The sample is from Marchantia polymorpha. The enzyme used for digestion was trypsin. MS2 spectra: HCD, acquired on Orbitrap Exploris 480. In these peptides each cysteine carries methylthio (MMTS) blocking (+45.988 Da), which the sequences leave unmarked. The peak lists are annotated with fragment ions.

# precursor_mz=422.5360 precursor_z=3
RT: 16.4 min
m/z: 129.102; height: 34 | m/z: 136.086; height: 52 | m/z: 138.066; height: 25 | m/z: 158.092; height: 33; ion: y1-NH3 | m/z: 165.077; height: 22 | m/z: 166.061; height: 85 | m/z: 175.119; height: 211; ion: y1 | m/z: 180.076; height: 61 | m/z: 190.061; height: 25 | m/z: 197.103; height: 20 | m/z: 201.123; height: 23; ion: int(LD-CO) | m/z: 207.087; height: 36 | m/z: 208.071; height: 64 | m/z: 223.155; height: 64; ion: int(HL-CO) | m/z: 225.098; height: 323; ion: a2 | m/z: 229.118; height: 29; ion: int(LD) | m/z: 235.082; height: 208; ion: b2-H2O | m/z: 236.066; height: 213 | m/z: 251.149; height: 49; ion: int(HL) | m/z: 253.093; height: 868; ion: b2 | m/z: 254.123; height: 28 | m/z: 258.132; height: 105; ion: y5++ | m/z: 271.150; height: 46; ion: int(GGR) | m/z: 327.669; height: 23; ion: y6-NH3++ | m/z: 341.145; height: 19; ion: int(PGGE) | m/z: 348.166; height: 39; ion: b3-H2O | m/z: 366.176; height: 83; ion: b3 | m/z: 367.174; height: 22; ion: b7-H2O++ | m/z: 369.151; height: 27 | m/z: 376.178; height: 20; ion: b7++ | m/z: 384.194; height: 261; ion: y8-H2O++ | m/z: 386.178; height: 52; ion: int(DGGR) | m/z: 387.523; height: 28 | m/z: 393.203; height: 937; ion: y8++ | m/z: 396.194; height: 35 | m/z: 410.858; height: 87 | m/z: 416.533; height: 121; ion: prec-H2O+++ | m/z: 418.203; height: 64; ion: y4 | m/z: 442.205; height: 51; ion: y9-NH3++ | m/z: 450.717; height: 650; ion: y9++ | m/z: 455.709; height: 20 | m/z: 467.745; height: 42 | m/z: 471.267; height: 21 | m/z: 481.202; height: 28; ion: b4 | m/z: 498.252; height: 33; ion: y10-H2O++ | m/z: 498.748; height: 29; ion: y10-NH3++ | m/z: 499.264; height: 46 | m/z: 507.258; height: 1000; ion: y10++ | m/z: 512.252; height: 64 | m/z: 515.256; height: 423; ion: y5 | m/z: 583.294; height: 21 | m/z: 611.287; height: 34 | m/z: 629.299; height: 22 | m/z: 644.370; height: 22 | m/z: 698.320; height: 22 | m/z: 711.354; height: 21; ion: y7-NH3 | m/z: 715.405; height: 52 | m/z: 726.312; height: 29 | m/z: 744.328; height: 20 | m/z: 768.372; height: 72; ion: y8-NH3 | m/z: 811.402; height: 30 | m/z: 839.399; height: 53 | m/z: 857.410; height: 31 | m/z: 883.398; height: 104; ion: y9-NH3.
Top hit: DHLDGGRPGGER, 99%
Calculated monoisotopic mass: 1264.5909 Da; Mass error: -3.7 ppm; Share of listed intensity explained: 81%; Bond coverage: 6 of 11; Order taken from the database: D1-H2, G5-R7, G9-E11